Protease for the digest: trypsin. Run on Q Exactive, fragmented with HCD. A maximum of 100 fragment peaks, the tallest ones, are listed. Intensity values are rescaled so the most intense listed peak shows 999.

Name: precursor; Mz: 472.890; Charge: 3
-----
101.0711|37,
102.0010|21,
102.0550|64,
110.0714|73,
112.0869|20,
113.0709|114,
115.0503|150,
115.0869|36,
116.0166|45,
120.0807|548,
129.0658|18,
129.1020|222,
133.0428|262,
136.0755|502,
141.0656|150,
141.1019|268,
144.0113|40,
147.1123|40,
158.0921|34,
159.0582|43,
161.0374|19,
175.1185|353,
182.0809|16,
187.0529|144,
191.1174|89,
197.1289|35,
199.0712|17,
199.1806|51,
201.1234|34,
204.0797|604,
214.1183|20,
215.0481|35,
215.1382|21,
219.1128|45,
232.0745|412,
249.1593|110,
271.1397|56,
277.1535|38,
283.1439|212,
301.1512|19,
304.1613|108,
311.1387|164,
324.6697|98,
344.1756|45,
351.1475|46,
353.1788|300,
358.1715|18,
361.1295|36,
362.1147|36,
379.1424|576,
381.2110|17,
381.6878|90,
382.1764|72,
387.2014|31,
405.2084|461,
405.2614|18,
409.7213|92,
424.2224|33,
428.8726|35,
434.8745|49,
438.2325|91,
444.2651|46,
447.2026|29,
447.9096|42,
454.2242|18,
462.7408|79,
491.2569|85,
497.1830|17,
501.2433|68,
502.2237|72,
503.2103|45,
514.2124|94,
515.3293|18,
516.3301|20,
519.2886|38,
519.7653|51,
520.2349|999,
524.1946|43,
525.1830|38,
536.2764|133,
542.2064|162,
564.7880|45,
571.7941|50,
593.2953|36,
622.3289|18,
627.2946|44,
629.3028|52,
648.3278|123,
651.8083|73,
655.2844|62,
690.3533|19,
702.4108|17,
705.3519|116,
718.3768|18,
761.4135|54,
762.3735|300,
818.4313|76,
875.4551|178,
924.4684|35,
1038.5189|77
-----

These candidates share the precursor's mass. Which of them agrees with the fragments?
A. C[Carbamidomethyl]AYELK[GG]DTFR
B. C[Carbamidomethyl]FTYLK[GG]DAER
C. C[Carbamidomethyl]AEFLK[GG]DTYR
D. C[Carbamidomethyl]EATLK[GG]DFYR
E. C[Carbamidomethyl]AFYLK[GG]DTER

E; C[Carbamidomethyl]AFYLK[GG]DTER. b and y ions matched to peaks: 3 for A, 2 for B, 3 for C, 1 for D and 15 for E.

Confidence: confident
Peak annotations:
- imm. E, 102.0550
- imm. R-NH3, 112.0869
- imm. F, 120.0807
- a1, 133.0428
- imm. Y, 136.0755
- y1-NH3, 158.0921
- y1, 175.1185
- internal-AF-CO, 191.1174
- a2, 204.0797
- internal-AF, 219.1128
- b2, 232.0745
- internal-YL-CO, 249.1593
- internal-YL, 277.1535
- internal-FY-CO, 283.1439
- y2, 304.1613
- internal-FY, 311.1387
- a3, 351.1475
- internal-K[GG]D, 358.1715
- b3-H2O, 361.1295
- b3, 379.1424
- y5²⁺, 381.6878
- internal-AFY, 382.1764
- y3-H2O, 387.2014
- y3, 405.2084
- internal-FYL, 424.2224
- y6²⁺, 438.2325
- y4-H2O, 502.2237
- y4-NH3, 503.2103
- a4, 514.2124
- internal-YLK[GG], 519.2886
- y7²⁺, 519.7653
- y4, 520.2349
- b4-H2O, 524.1946
- b4, 542.2064
- y8²⁺, 593.2953
- a5, 627.2946
- b5, 655.2844
- y5, 762.3735
- y6, 875.4551
- y7, 1038.5189